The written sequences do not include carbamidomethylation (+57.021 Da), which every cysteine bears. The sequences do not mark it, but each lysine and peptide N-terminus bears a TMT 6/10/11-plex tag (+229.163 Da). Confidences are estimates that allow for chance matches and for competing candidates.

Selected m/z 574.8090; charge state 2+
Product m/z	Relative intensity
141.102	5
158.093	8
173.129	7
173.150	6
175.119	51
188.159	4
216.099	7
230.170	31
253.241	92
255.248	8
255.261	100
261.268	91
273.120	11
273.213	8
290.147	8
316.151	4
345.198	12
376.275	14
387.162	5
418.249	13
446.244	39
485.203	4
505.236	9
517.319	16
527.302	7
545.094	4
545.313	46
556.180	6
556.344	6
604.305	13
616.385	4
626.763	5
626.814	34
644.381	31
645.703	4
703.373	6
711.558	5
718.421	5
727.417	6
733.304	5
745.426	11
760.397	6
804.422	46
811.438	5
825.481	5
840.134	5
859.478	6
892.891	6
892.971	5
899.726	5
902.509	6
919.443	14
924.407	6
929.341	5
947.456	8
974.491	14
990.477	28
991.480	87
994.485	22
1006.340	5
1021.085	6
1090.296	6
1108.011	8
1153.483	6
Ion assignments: 175.119 -> y1 | 290.147 -> y2 | 505.236 -> y4 | 604.305 -> y5 | 703.373 -> y6 | 804.422 -> y7 | 345.198 -> b1 | 446.244 -> b2 | 545.313 -> b3 | 644.381 -> b4 | 745.426 -> b5 | 859.478 -> b6 | 974.491 -> b7 | 158.093 -> y1-NH3 | 273.120 -> y2-NH3 | 387.162 -> y3-NH3 | 527.302 -> b3-H2O | 727.417 -> b5-H2O | 418.249 -> a2 | 517.319 -> a3 | 616.385 -> a4 | 230.170 -> tag ion
Rank 1: DTVVTNDR, almost certain, 99%
Elemental formula: C44[13C]4H82N13[15N]O18
Precursor error: -0.1 ppm
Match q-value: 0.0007
Neutral mass: 1147.603 Da
Stretches of unproven order: none

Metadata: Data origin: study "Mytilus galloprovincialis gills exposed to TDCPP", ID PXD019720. Taxonomy: Mytilus galloprovincialis. Conditions of this sample: run type: fraction series; material: gills; mixed conditions: control, solvent control (acetone) and TDCPP 10 µg/L at 7 and 28 days; extract: high pH reversed-phase peptide fraction; fraction: fraction 1. The digest was prepared with trypsin. The instrument used was LTQ Orbitrap Elite.